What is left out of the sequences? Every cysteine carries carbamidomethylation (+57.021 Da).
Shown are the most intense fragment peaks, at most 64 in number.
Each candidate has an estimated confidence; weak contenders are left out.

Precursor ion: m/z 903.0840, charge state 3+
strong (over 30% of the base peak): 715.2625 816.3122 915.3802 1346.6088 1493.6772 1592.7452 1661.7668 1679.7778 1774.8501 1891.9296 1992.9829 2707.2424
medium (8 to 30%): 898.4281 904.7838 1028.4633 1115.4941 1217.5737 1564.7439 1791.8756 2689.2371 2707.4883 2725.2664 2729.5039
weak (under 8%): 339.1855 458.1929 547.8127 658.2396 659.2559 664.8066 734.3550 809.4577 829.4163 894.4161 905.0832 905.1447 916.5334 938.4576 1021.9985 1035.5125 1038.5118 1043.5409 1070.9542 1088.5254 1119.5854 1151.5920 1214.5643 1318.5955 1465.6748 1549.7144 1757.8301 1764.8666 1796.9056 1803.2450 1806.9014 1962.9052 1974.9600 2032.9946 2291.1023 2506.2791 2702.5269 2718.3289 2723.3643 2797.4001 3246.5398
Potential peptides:
1. HLWNHSAIEEEFVSLVTGCCYR (prob. 90%)
Modifications: only the fixed ones
Theoretical neutral mass: 2706.2319 Da
Cleavages seen: 10 of 21
Protein: Condensin complex subunit 1 (Ncapd2, Q8K2Z4)
Position in protein: 183-204
Protein's organism: Mus musculus
Residues whose order the peaks leave open: H1-E9, C19-R22
Peak assignments: y4+ = 658.2396; y5+ = 715.2625; y6+ = 816.3122; y7+ = 915.3802; y7++ = 458.1929; y8+ = 1028.4633; y9+ = 1115.4941; y10+ = 1214.5643; b9+ = 1088.5254; b10+ = 1217.5737; b11+ = 1346.6088; b12+ = 1493.6772; b13+ = 1592.7452; b14+ = 1679.7778; b16+ = 1891.9296; b17+ = 1992.9829; b11-H2O++ = 664.8066; b14-H2O+ = 1661.7668; b15-H2O+ = 1774.8501; b17-H2O+ = 1974.9600; a12+ = 1465.6748; a13+ = 1564.7439; precursor+ = 2707.2424

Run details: The biological source of the sample is Mus musculus. Recorded for this sample: treatment: proximity-dependent biotinylation of Lima1 interactors; extract: anti-biotin antibody enrichment of biotinylated peptides. Enzyme: trypsin. Recorded on timsTOF Pro. Multiply charged fragments may be listed at their singly charged m/z, since the data were charge-deconvoluted.